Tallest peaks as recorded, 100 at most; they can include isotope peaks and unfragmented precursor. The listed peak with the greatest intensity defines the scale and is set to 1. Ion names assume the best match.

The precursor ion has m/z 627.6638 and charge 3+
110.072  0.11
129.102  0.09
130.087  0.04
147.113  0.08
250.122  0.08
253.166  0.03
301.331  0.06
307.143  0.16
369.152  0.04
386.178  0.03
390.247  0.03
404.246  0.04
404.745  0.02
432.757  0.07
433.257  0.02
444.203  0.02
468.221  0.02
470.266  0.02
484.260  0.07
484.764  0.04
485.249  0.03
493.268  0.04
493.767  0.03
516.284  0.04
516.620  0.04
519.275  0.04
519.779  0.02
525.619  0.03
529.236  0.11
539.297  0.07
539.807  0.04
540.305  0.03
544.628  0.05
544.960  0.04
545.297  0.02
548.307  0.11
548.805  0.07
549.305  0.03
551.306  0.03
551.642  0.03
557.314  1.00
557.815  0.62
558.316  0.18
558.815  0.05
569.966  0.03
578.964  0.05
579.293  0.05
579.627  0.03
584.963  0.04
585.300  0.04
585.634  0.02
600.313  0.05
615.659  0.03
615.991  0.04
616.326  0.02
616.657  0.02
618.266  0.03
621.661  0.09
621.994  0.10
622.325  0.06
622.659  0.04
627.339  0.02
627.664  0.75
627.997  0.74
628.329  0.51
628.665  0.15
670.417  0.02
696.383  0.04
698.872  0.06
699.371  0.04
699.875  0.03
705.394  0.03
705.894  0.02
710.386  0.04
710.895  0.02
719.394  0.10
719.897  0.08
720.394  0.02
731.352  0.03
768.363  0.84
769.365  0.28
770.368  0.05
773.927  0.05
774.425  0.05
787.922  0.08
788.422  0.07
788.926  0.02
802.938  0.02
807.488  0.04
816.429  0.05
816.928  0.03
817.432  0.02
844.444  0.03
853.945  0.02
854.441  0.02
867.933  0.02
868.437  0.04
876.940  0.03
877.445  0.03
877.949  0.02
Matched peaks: 557.314 is y10^2; 768.363 is b8; 627.664 is prec^3; 627.997 is prec^3+i; 557.815 is y10^2+i; 628.329 is prec^3+2i; 769.365 is b8+i; 558.316 is y10^2+2i; 307.143 is y3; 628.665 is prec^3+3i; 110.072 is immonium H; 548.307 is y10-H2O^2; 719.394 is b14^2; 621.994 is prec-H2O^3+i; 621.661 is prec-H2O^3; 129.102 is y1-H2O; 250.122 is y2; 147.113 is y1; 787.922 is b15^2; 719.897 is b14^2+i; 788.422 is b15^2+i; 548.805 is y10-H2O^2+i; 622.325 is prec-H2O^3+2i; 698.872 is y13^2; 770.368 is b8+2i; 816.429 is b16^2; 558.815 is y10^2+3i; 710.386 is b14-H2O^2; 130.087 is y1-NH3; 868.437 is b17^2+i; 699.371 is y13^2+i; 519.275 is b10^2; 622.659 is prec-H2O^3+3i; 369.152 is b4-NH3; 816.928 is b16^2+i; 551.306 is y15^3; 844.444 is y8; 386.178 is b4; 485.249 is b5; 731.352 is y7; 551.642 is y15^3+i; 699.875 is y13^2+2i; 549.305 is y10-H2O^2+2i; 618.266 is y6; 444.203 is y4; 867.933 is b17^2; 519.779 is b10^2+i; 788.926 is b15^2+2i; 468.221 is b5-NH3; 720.394 is b14^2+2i; 817.432 is b16^2+2i
Best hit: GGDRVPADLRIISSHGCK
Certainty: secure, 99%
Theoretical neutral mass: 1879.9687 Da | Precursor mass error: +0.5 ppm | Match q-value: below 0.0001 | Protein: Sodium/potassium-transporting ATPase subunit alpha-2 (Atp1a2, Q6PIE5) | Position in protein: 193-210 | Protein's organism: Mus musculus | Measured neutral mass: 1879.970 Da | Order not shown by the fragments: G1-D3, P6-D8, L9-R10

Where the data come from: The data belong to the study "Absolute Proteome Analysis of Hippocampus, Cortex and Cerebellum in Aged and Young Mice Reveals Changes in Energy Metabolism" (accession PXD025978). The specimen is from Mus musculus. Sample conditions: strain: C57BL/10J; extract: SDS lysate, MED FASP LysC and trypsin digest. The protease here was trypsin. Tandem mass spectra were obtained on Q Exactive HF by means of HCD fragmentation.